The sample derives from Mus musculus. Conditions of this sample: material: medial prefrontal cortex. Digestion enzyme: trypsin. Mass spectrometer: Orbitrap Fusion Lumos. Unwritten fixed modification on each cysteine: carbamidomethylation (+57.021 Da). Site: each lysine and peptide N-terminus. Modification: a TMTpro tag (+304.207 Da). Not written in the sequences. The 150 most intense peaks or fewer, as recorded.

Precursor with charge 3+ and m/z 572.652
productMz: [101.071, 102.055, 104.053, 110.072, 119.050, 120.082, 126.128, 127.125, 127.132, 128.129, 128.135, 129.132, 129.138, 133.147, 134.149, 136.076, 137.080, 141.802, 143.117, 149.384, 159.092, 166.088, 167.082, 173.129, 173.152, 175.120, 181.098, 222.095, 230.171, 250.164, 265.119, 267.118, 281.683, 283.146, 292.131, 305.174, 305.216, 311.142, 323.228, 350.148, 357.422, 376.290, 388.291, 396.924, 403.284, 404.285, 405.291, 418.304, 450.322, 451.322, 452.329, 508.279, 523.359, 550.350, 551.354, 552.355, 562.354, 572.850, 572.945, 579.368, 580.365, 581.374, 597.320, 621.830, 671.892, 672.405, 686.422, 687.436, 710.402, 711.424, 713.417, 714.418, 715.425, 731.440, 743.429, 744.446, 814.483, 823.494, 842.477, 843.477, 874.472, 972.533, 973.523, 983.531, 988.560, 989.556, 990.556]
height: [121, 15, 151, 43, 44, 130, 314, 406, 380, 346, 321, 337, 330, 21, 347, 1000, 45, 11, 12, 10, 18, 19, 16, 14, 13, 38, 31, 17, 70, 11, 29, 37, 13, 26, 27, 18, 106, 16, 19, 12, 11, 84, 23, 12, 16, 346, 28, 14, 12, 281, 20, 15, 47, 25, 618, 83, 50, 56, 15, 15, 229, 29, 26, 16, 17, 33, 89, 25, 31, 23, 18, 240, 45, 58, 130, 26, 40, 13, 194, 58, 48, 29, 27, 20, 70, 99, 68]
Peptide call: VFYQMYEK (very high)
PTMs: only the fixed ones; Molecular formula: C69[13C]14H124N12[15N]4O20S; Theoretical neutral mass: 1714.9250 Da; Bonds covered: 7 of 7; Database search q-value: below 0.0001; Source protein: Isoleucine--tRNA ligase, mitochondrial (Iars2, Q8BIJ6); Residues: 226-233; Neutral mass: 1714.934 Da; Residues the ladder does not order: none
Marked peaks:
* 136.076 = Y immonium
* 551.354 = b2
* 127.125 = reporter
* 127.132 = reporter
* 134.149 = reporter
* 128.129 = reporter
* 404.285 = b1
* 129.132 = reporter
* 129.138 = reporter
* 128.135 = reporter
* 126.128 = reporter
* 451.322 = y1
* 714.418 = b3
* 580.365 = y2
* 842.477 = b4
* 104.053 = M immonium
* 120.082 = F immonium
* 743.429 = y3
* 101.071 = Q immonium
* 305.216 = cleaved tag
* 686.422 = a3
* 376.290 = a1
* 552.355 = b2 13C
* 843.477 = b4 13C
* 562.354 = y2-H2O
* 874.472 = y4
* 523.359 = a2
* 137.080 = Y immonium 13C
* 715.425 = b3 13C
* 814.483 = a4
* 405.291 = b1 13C
* 292.131 = internal YQ
* 973.523 = b5
* 283.146 = internal FY-CO
* 133.147 = reporter
* 452.329 = y1 13C
* 311.142 = internal FY
* 102.055 = E immonium
* 281.683 = y2-H2O^2+